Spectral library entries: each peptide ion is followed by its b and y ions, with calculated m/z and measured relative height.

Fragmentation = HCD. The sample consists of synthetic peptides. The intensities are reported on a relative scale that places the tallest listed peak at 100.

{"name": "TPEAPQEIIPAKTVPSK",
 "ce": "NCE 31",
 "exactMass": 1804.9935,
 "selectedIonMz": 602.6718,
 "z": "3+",
 "masses": [147.11,199.11,234.14,328.15,331.20,399.19,414.25,430.27,470.79,531.31,591.86,624.30,655.89,659.41,704.41,730.45,739.93,753.34,804.45,827.50,852.98,866.43,940.58,979.51,1053.67,1182.71],
 "heights": [9,17,2,14,28,12,59,4,8,7,2,9,2,8,34,7,13,47,6,100,2,29,11,8,4,4],
 "assignment": ["y1","b2","y2","b3","y3","b4","y8++","y4","y9++","y5","y11++","b6","y12++","y6","y13++","y7","y14++","b7","y15++","y8","y16++","b8","y9","b9","y10","y11"]}

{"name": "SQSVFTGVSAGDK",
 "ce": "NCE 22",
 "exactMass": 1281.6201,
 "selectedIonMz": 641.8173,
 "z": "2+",
 "masses": [147.11,216.10,262.14,303.13,319.16,390.20,402.20,441.22,477.23,534.27,549.27,576.30,598.30,633.32,650.31,707.34,734.37,806.40,881.44,980.50,1067.54],
 "heights": [2,100,1,24,5,5,16,2,17,2,8,4,3,90,5,1,39,4,88,24,92],
 "assignment": ["y1","b2","y2","b3","y3","y4","b4","y9++","y5","y11++","b5","y6","y12++","y7","b6","b7","y8","b8","y9","y10","y11"]}

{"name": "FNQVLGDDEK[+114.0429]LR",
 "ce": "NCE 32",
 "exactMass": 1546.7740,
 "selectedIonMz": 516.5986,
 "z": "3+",
 "masses": [175.12,262.12,265.67,288.20,330.20,387.71,390.18,445.22,473.73,489.25,530.28,530.34,579.81,643.84,659.38,700.86,774.41,889.44,946.46,1059.54,1158.61],
 "heights": [43,54,3,68,3,11,60,29,29,29,30,54,5,4,37,1,36,32,100,47,10],
 "assignment": ["y1","b2","y3++","y2","y4++","y5++","b3","y6++","y7++","b4","y8++","y3","y9++","y10++","y4","y11++","y5","y6","y7","y8","y9"]}

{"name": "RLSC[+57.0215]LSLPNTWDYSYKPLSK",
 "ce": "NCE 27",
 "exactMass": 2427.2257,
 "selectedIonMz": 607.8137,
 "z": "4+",
 "masses": [147.11,234.14,315.67,347.23,357.22,359.19,415.73,444.28,493.27,517.26,533.60,550.78,571.29,572.38,630.34,643.82,694.35,717.37,735.44,751.37,799.90,822.47,830.46,856.44,899.95,985.54,1100.56,1286.64,1387.69],
 "heights": [3,4,2,1,2,12,1,12,6,18,54,1,5,2,10,4,9,34,1,11,100,4,30,8,4,4,5,4,3],
 "assignment": ["y1","y2","b5++","y3","b3","b6++","b7++","y4","y8++","b4","y13+++","y9++","y14+++","y5","b5","y10++","y11++","b6","y6","y12++","y13++","y7","b7","y14++","y15++","y8","y9","y10","y11"]}

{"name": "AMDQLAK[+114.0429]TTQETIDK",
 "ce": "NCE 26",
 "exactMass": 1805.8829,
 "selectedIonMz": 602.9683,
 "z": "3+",
 "masses": [147.11,203.08,262.14,318.11,367.19,375.22,417.71,446.17,468.24,476.27,487.24,559.25,589.31,605.31,624.83,630.29,681.37,733.37,745.40,773.38,802.91,834.42,868.43,872.43,935.47,1177.61,1248.64,1361.73],
 "heights": [7,26,15,13,3,6,7,11,5,13,1,13,31,17,40,9,37,30,13,3,100,28,13,7,46,13,14,4],
 "assignment": ["y1","b2","y2","b3","y6++","y3","y7++","b4","y8++","y4","b8++","b5","y9++","y5","y10++","b6","y11++","y6","y12++","b13++","y13++","y7","y14++","b7","y8","y9","y10","y11"]}